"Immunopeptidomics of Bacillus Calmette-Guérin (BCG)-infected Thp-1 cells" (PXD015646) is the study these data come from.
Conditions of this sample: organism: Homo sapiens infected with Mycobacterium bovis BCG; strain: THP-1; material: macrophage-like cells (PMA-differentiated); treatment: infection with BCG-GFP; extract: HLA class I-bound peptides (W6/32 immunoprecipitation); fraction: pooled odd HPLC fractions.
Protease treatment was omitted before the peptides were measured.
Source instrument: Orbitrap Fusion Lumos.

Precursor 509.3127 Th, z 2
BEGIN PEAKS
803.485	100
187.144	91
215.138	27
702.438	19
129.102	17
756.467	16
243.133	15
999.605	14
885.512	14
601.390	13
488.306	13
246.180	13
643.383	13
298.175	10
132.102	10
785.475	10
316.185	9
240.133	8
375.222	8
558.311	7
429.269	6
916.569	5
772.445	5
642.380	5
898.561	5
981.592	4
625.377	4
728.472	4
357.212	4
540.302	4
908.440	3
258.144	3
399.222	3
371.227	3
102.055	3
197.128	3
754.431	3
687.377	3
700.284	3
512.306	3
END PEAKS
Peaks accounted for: {"Imm-E": 102.055, "a(2)": 187.144, "b(2)-H2O": 197.128, "b(2)": 215.138, "internal EK-H2O": 240.133, "internal LE": 243.133, "y(2)": 246.180, "internal EK": 258.144, "b(3)-H2O": 298.175, "b(3)": 316.185, "y(3)-H2O": 357.212, "internal LEK": 371.227, "y(3)": 375.222, "b(4)-H2O": 399.222, "internal LTTL": 429.269, "y(4)": 488.306, "b(5)-H2O": 512.306, "y(5)": 601.390, "y(6)": 702.438, "b(7)-H2O": 754.431, "b(7)": 772.445, "y(7)-H2O": 785.475, "y(7)": 803.485, "y(8)-H2O": 898.561, "y(8)": 916.569}
Possible identities:
  TLTTLLEKV - firm, 99%
Chemical formula: C46H84N10O15
Monoisotopic mass: 1016.6118 Da
Precursor error: -0.9 ppm
Explained intensity: 76%
Bonds covered: 7 of 8
Protein: Exocyst complex component 8 (EXOC8, Q8IYI6)
Observed mass: 1016.611 Da
Order not shown by the fragments: K8-V9